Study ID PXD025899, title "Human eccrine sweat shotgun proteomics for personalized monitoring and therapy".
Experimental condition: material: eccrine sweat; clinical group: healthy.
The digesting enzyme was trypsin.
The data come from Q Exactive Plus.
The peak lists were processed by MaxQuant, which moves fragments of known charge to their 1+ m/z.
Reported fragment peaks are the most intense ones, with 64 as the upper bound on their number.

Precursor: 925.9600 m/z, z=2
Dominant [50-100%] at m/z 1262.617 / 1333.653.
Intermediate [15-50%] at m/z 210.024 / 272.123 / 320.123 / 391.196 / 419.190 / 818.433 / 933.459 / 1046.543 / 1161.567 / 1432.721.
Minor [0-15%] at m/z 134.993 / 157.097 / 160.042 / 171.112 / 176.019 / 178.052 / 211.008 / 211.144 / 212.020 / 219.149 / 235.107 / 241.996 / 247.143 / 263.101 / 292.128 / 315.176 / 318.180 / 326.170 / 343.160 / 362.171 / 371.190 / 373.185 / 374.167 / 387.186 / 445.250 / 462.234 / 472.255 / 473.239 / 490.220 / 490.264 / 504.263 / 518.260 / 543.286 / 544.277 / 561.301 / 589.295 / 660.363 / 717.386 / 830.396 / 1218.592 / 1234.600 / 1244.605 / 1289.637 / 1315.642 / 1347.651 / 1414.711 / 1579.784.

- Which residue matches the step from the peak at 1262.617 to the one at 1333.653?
  With a residue mass of 71.037, alanine (A) matches the gap of 71.036.

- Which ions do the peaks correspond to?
  157.097,b2
171.112,internal VA
219.149,internal FV-CO
235.107,internal DF-CO
247.143,internal FV
263.101,internal DF
272.123,b3
315.176,internal TGR
318.180,internal FVA
320.123,internal GDF
362.171,internal DFV
387.186,internal VATD
391.196,a4
419.190,b4
490.264,a5
504.263,y5
518.260,b5
561.301,a6
589.295,b6
660.363,y6
717.386,y7
818.433,y8
933.459,y9
1046.543,y10
1161.567,y11
1244.605,y12-H2O
1262.617,y12
1315.642,y13-H2O
1333.653,y13
1347.651,b13
1414.711,y14-H2O
1432.721,y14
1579.784,y15

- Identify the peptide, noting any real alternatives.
  VGDFVATDLDTGRPSTTV
Conf.: near certain, 99%

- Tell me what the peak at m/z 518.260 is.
  That peak, m/z 518.260, is b5: the first 5 residues (VGDFV), charge 1+.

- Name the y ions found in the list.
  y5, y6, y7, y8, y9, y10, y11, y12, y13, y14 and y15.

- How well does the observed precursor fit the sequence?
  Using the theoretical m/z of 925.9602, one obtains an error of -0.2 ppm.